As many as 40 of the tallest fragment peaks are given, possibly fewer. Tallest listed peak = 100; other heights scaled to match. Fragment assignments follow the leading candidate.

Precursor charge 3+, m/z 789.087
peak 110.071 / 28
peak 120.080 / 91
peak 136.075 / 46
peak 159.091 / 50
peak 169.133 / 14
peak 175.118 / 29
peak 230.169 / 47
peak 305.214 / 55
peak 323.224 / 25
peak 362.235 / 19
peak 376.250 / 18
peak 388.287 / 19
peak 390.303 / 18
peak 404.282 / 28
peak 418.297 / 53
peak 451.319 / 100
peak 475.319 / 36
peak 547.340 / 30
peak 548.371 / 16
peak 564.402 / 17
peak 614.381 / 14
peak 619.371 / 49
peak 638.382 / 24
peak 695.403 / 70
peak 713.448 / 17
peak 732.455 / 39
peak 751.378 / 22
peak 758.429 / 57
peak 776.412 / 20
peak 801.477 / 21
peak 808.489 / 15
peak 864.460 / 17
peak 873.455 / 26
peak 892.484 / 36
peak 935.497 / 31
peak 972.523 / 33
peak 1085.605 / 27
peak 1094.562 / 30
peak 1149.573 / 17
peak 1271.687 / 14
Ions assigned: y1 175.118; y6 758.429; y7 873.455; y8 972.523; y9 1085.605; y10 1271.687; b1 418.297; b3 619.371; b4 732.455; b5 892.484; b7 1094.562; a1 390.303; immonium H 110.071; immonium Y 136.075; immonium W 159.091; whole tag 305.214
Possible peptides:
* [+304.2071]-LNSLC[+57.0215]MAWLVDHVYAIR (very high)
Modifications: a TMTpro tag on the N-terminus and carbamidomethylation on C5 | Elemental formula: C101[13C]7H170N26[15N]2O27S2 | Theoretical neutral mass: 2364.2407 Da | Explained intensity: 45% | Bonds covered: 10 of 16 | Measured neutral mass: 2364.239 Da | Order not shown by the fragments: N2-S3, M6-A7, H12-I16

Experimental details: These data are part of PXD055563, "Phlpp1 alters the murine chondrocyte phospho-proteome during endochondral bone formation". Sample from Mus musculus. Cleavage enzyme: trypsin. The instrument in this experiment was Orbitrap Fusion Lumos.